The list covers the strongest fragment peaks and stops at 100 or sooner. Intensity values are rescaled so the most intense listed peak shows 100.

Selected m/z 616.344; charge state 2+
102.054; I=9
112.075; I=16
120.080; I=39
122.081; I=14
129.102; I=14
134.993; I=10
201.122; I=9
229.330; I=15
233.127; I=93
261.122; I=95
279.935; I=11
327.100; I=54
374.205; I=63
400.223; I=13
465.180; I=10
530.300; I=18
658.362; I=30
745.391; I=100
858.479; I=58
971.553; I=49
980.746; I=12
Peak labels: 530.300 y6+ | 658.362 y7+ | 745.391 y8+ | 971.553 y10+ | 261.122 b2+ | 374.205 b3+ | 858.479 b8+ | 233.127 a2+ | 201.122 internal LS | 120.080 immonium F
Top hit: (+26.02)-SFLLSQGVAAGR
How sure: 60%
Precursor neutral mass: 1230.673 Da

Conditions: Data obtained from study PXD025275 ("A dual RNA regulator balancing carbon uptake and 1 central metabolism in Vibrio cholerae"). Sample origin: Vibrio cholerae O1 biovar El Tor str. N16961. The sample: material: cell lysate immunoprecipitate; genotype: wild type with empty vector control; treatment: anti-FLAG pull-down; medium: LB; time: mid-log phase. Cleaved with trypsin. Which instrument and fragmentation? Q Exactive Plus and HCD.